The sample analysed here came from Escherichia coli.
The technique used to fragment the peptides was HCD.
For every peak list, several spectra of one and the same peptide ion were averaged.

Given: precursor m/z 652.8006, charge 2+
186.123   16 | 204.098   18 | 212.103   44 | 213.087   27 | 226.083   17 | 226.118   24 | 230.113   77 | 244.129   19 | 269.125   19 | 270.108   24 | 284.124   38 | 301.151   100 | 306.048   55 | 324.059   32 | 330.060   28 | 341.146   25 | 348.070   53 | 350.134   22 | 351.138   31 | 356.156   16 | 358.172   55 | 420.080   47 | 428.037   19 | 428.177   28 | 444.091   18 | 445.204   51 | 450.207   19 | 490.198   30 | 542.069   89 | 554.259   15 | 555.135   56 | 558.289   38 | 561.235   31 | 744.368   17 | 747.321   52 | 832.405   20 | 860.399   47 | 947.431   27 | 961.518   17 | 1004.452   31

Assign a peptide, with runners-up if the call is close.
1. DKMDAWLSGPNA (very high)

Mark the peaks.
y2 204.098, internal PN 212.103, b2-H2O 226.118, b2 244.129, internal GPN 269.125, y3-NH3 284.124, y3 301.151, y4-NH3 341.146, internal SGPN 356.156, y4 358.172, y5-NH3 428.177, y5 445.204, b4 490.198, y6 558.289, b5 561.235, y7 744.368, b6 747.321, a7 832.405, b7 860.399, b8 947.431, b9 1004.452

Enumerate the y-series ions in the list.
y2, y3, y4, y5, y6 and y7.

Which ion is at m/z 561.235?
For m/z 561.235, the assignment is b5: the first 5 residues (DKMDA), charge 1+.

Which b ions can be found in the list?
b2, b4, b5, b6, b7, b8 and b9.